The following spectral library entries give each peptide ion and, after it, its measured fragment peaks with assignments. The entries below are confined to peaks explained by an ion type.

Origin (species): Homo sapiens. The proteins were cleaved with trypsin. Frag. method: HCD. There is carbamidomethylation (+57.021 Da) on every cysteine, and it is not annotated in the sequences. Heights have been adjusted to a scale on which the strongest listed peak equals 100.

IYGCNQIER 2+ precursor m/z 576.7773
101.072 2 immonium Q
102.056 2 immonium E
133.043 2 immonium C(cam)
136.076 38 immonium Y
175.119 9 y1
221.093 2 int(YG)
249.160 41 a2
277.155 10 b2
304.161 6 y2
334.177 2 b3
381.123 2 int(YGC)
410.193 3 y6++
417.246 4 y3
438.704 2 y7++
520.235 15 y8++
545.305 3 y4
642.323 1 y5-NH3
659.348 10 y5
819.379 9 y6
859.375 2 y7-NH3
876.400 100 y7
1039.463 27 y8
Posterior probability: 99%

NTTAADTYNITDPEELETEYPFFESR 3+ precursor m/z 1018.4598
102.056 4 immonium E
136.076 9 immonium Y
175.119 7 y1
213.087 4 int(DP)
216.098 10 b2
227.103 9 int(PE)
231.098 4 int(ET)
243.134 4 int(EL)
262.151 12 y2
299.135 5 b3-H2O
342.129 5 int(DPE)
356.145 22 int(PEE)
370.173 7 b4-H2O
391.194 9 y3
391.695 10 y6++
459.220 5 b5
469.229 7 int(PEEL)
471.173 4 int(DPEE)
538.263 7 y4
574.248 4 b6
598.273 12 int(PEELE)
657.284 4 b7-H2O
675.294 7 b7
685.334 4 y5
782.384 100 y6
820.348 5 b8-H2O
821.333 4 b8-NH3
838.358 5 b8
877.899 8 y14-H2O++
886.905 13 y14++
945.448 60 y7
952.403 7 b9
1047.475 6 b10-H2O
1048.461 6 b10-NH3
1065.485 18 b10
1074.490 26 y8
1148.523 5 b11-H2O
1166.538 5 b11
1175.538 40 y9
1263.549 4 b12-H2O
1281.560 15 b12
1286.572 5 y10-H2O
1304.581 24 y10
1417.666 9 y11
Posterior probability: 99%

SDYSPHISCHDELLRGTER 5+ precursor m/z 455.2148
110.072 99 immonium H
136.076 74 immonium Y
175.071 45 a2
175.119 15 y1
203.066 34 b2
223.108 31 y4-NH3++
223.155 10 int(HI-CO)
235.119 32 int(PH)
251.103 57 int(YS)
251.150 11 int(HI)
279.097 12 int(DY)
387.198 8 y3-H2O
409.213 8 y10+++
422.754 9 y7++
487.275 23 y8++
491.568 13 y12+++
529.264 26 y13+++
544.789 29 y9++
574.950 100 y14+++
607.301 98 y15+++
613.318 19 y10++
636.312 29 y16+++
693.334 11 y11++
736.850 58 y12++
793.392 48 y13++
861.922 7 y14++
862.423 10 y14++ 13C
Posterior probability: 99%

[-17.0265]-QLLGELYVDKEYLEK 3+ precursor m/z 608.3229
129.102 34 y1-H2O
130.087 19 y1-NH3
136.076 45 immonium Y
147.113 32 y1
159.076 6 int(GE-CO)
171.113 9 int(LG)
187.072 20 int(GE)
197.129 24 a2
199.181 8 int(LL-CO)
215.139 6 int(EL-CO)
225.124 7 b2
227.176 5 int(LL)
243.134 5 int(EL)
249.160 19 int(LY-CO)
258.145 12 y2-H2O
276.155 10 y2
277.155 13 int(LY)
300.156 33 int(LGE)
310.213 5 a3
338.208 19 b3
389.239 6 y3
395.229 7 b4
463.221 7 int(GELY)
512.272 7 y8++
534.289 8 y4-H2O
552.300 7 y4
593.803 31 y9++
650.346 33 y10++
681.350 8 y5
705.863 5 y11-H2O++
714.869 11 y11++
715.368 12 y11++ 13C
734.374 6 y12-H2O++
734.872 7 y12-NH3++
743.377 100 y12++
799.918 12 y13++
809.443 12 y6
907.447 6 y7-NH3
924.469 28 y7
1023.537 28 y8
1186.600 19 y9
Posterior probability: 99%

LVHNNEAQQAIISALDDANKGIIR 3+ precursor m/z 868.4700
110.071 31 immonium H
175.119 19 y1
244.093 8 int(NE)
252.109 8 int(HN)
350.220 45 b3
386.245 6 y7++
453.726 7 b8++
458.309 10 y4
517.754 31 b9++
544.760 33 b10-NH3++
553.274 61 b10++
586.405 7 y5
593.330 9 y11++
609.815 23 b11++
636.848 11 y12++
693.388 9 y13++
707.343 20 b6
771.481 30 y7
778.385 10 b7
797.751 100 y22+++
830.769 7 y23+++
862.792 21 parent-NH3+++
886.503 19 y8
906.439 11 b8
1001.533 58 y9
1034.519 10 b9
1070.572 11 y20++
1105.543 33 b10
1114.626 37 y10
1127.600 34 y21++
1185.657 26 y11
1218.618 28 b11
1272.696 58 y12
1385.769 41 y13
1498.839 9 y14
Posterior probability: 99%